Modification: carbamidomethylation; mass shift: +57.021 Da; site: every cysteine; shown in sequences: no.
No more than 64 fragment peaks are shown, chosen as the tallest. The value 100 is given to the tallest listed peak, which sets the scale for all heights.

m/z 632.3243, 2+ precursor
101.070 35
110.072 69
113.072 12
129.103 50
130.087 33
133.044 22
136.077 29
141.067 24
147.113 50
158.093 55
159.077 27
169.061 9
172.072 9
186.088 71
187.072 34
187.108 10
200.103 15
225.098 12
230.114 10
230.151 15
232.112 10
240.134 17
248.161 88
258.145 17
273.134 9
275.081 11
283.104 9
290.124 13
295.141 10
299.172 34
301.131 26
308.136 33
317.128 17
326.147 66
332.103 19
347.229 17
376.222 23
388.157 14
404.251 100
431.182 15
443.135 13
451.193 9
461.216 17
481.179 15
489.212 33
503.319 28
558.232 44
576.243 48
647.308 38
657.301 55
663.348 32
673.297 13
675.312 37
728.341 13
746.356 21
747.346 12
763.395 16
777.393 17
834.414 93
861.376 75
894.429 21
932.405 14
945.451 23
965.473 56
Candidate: NAIAMSNSVTQK
Confidence: 0.99
Molecular formula: C51H90N16O19S; Theoretical neutral mass: 1262.6289 Da; Error: +4.1 ppm; Matched intensity: 25%; Bond coverage: 6 of 11; Observed mass: 1262.634 Da
Annotated peaks: 147.113 -> y1, 376.222 -> y3, 763.395 -> y7, 894.429 -> y8, 965.473 -> y9, 186.088 -> b2, 299.172 -> b3, 129.103 -> y1-H2O, 130.087 -> y1-NH3, 258.145 -> y2-NH3, 169.061 -> b2-NH3, 158.093 -> a2, 101.070 -> immonium Q

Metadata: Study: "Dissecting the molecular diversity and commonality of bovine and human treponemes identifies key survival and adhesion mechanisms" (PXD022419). Sample details: material: cell pellet. Digested with trypsin. Spectra were acquired on Q Exactive.